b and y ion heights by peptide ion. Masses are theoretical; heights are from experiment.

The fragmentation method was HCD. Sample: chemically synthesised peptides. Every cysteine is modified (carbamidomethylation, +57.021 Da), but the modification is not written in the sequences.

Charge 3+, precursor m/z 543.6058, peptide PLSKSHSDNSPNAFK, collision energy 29
1203.539 3.0% (y11)
979.448 12.0% (y9)
892.416 9.0% (y8)
777.389 19.0% (y7)
766.379 58.0% (y14++)
741.852 5.0% (b14++)
709.837 100.0% (y13++)
668.318 19.0% (b13++)
666.321 8.0% (y12++)
632.799 10.0% (b12++)
602.273 10.0% (y11++)
576.314 16.0% (y5)
558.757 3.0% (y10++)
527.252 10.0% (b10++)
483.736 4.0% (b9++)
426.714 4.0% (b8++)
369.201 3.0% (b7++)
325.685 3.0% (b6++)
294.181 10.0% (y2)
211.144 16.0% (b2)
147.113 15.0% (y1)

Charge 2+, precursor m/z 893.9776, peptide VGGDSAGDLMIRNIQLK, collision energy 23
1527.758 14.0% (b15)
1399.700 6.0% (b14)
1300.741 11.0% (y11)
1128.692 37.0% (y9)
1016.472 5.0% (b11)
1015.608 6.0% (y8)
844.443 6.0% (y16++)
820.925 44.0% (b16++)
815.933 11.0% (y15++)
771.484 11.0% (y6)
764.383 38.0% (b15++)
729.909 100.0% (y13++)
700.354 5.0% (b14++)
659.263 42.0% (b8)
564.850 4.0% (y9++)
487.215 4.0% (b6)
388.255 13.0% (y3)
329.146 3.0% (b4)
260.197 24.0% (y2)
147.113 5.0% (y1)

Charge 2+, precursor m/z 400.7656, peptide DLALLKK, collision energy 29
654.419 27.0% (b6)
501.376 95.0% (y4)
413.239 12.0% (b4)
388.292 58.0% (y3)
300.155 25.0% (b3)
147.113 100.0% (y1)

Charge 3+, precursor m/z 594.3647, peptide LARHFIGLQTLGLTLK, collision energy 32
1307.758 3.0% (b12)
1156.730 5.0% (y11)
1043.646 40.0% (y10)
1036.605 8.0% (b9)
986.624 11.0% (y9)
908.547 50.0% (b8)
873.540 42.0% (y8)
834.501 6.0% (y15++)
795.462 65.0% (b7)
761.449 8.0% (b14++)
745.482 93.0% (y7)
738.441 36.0% (b6)
710.925 4.0% (b13++)
654.383 23.0% (b12++)
644.434 51.0% (y6)
625.357 78.0% (b5)
569.330 23.0% (b10++)
531.350 77.0% (y5)
518.806 53.0% (b9++)
493.816 4.0% (y9++)
478.288 50.0% (b4)
474.329 6.0% (y4)
454.777 53.0% (b8++)
398.235 100.0% (b7++)
369.724 28.0% (b6++)
361.245 30.0% (y3)
341.230 14.0% (b3)
313.182 57.0% (b5++)
260.197 24.0% (y2)
239.648 4.0% (b4++)
185.128 11.0% (b2)
147.113 44.0% (y1)

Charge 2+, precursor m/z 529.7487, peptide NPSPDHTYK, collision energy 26
944.447 6.0% (y8)
912.385 4.0% (b8)
847.394 32.0% (y7)
760.362 84.0% (y6)
749.321 2.0% (b7)
663.310 3.0% (y5)
648.274 1.0% (b6)
548.283 10.0% (y4)
511.215 2.0% (b5)
472.727 100.0% (y8++)
424.201 49.0% (y7++)
411.224 4.0% (y3)
380.685 9.0% (y6++)
310.176 6.0% (y2)
299.135 14.0% (b3)
212.103 51.0% (b2)
147.113 7.0% (y1)

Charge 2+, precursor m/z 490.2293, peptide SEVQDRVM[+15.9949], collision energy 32
892.419 2.0% (y7)
763.377 73.0% (y6)
715.337 7.0% (b6)
664.308 100.0% (y5)
536.250 47.0% (y4)
421.223 11.0% (y3)
382.192 7.0% (y6++)
332.658 4.0% (y5++)
316.150 5.0% (b3)
265.122 5.0% (y2)
217.082 91.0% (b2)
166.053 13.0% (y1)

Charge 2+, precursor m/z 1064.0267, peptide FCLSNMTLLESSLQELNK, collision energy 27
1819.947 4.0% (y16)
1706.863 12.0% (y15)
1619.831 11.0% (y14)
1505.788 17.0% (y13)
1374.747 61.0% (y12)
1273.700 47.0% (y11)
1209.564 12.0% (b10)
1160.616 85.0% (y10)
1080.522 17.0% (b9)
1047.532 100.0% (y9)
967.438 23.0% (b8)
918.489 74.0% (y8)
910.477 3.0% (y16++)
854.354 11.0% (b7)
831.457 29.0% (y7)
753.306 30.0% (b6)
744.425 16.0% (y6)
631.341 24.0% (y5)
622.265 14.0% (b5)
508.222 15.0% (b4)
503.282 36.0% (y4)
421.190 27.0% (b3)
374.240 23.0% (y3)
308.106 53.0% (b2)
261.156 33.0% (y2)
147.113 9.0% (y1)

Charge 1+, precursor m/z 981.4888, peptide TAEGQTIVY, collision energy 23
809.404 6.8% (y7)
800.415 97.7% (b8)
701.346 100.0% (b7)
680.361 5.7% (y6)
623.340 2.3% (y5)
588.262 42.0% (b6)
495.281 5.7% (y4)
487.215 28.4% (b5)
359.156 4.5% (b4)
302.135 6.8% (b3)
281.150 3.4% (y2)
173.092 2.3% (b2)

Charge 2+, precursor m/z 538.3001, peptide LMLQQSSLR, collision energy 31
962.509 18.0% (y8)
831.468 100.0% (y7)
718.384 64.0% (y6)
701.365 12.0% (b6)
590.326 57.0% (y5)
486.274 2.0% (b4)
481.758 6.0% (y8++)
462.267 27.0% (y4)
416.238 14.0% (y7++)
375.235 9.0% (y3)
359.696 6.0% (y6++)
358.216 9.0% (b3)
288.203 3.0% (y2)
245.132 55.0% (b2)
175.119 10.0% (y1)

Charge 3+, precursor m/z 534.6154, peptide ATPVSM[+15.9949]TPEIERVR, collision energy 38
999.558 3.7% (y8)
898.510 22.2% (y7)
715.377 25.9% (y12++)
672.415 5.6% (y5)
666.851 50.0% (y11++)
617.316 100.0% (y10++)
573.800 7.4% (y9++)
559.331 3.7% (y4)
500.283 20.4% (y8++)
449.759 48.1% (y7++)
430.288 13.0% (y3)
336.711 11.1% (y5++)
274.187 5.6% (y2)
175.119 22.2% (y1)
173.092 22.2% (b2)